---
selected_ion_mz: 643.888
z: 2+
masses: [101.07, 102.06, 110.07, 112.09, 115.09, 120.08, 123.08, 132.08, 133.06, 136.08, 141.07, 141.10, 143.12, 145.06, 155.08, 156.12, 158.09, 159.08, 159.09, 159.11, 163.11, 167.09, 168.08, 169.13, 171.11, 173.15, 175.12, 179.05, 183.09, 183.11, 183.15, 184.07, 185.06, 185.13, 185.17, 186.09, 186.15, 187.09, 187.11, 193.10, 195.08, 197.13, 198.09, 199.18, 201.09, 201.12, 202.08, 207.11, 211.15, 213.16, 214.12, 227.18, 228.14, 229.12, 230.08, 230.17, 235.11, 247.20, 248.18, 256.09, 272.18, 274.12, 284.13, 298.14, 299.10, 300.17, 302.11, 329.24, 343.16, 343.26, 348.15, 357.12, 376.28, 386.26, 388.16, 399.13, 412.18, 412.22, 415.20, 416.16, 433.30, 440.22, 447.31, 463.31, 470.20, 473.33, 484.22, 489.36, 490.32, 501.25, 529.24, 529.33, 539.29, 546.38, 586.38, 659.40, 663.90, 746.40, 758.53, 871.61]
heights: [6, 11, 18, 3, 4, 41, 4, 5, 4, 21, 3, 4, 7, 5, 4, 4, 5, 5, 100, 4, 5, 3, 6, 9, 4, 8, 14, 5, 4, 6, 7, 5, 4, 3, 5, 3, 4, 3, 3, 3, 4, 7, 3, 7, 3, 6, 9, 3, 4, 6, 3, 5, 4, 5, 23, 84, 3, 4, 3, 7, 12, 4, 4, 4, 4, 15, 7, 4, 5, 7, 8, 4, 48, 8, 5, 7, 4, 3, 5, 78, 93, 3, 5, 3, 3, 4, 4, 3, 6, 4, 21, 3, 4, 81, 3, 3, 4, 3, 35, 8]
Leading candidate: NDWLLVLGK[+229.1629], probability 98%
Mods: a TMT 6/10/11-plex tag on K9
Calculated mass: 1285.7597 Da
Share of listed intensity explained: 62%
Backbone bonds with an ion: 6 of 8
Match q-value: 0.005
Source protein: Lytic transglycosylase domain-containing protein (H16_A0250, Q0KF19)
Location: 126-134
Protein's organism: Cupriavidus necator
Precursor neutral mass: 1285.761 Da
Matched peaks: internal LG-CO = 143.12, imm W = 159.09, internal LG = 171.11, internal LV-CO = 185.17, internal LL-CO = 199.18, a(2) = 202.08, internal LV = 213.16, internal LL = 227.18, b(2) = 230.08, whole tag = 230.17, internal WL-CO = 272.18, internal DW-CO = 274.12, internal WL = 300.17, internal DW = 302.11, y(1) = 376.28, a(3) = 388.16, b(3)-NH3 = 399.13, internal DWL = 415.20, b(3) = 416.16, y(2) = 433.30, a(4) = 501.25, b(4) = 529.24, y(3) = 546.38, y(5) = 758.53, y(6) = 871.61

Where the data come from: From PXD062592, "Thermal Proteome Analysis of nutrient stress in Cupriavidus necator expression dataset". Taxonomy: Cupriavidus necator H16. Recorded for this sample: strain: H16; material: cells. The digest was prepared with trypsin. Acquisition was done on Q Exactive. These are deconvoluted peaks, so an ion of higher charge, the precursor included, can appear at its 1+ m/z.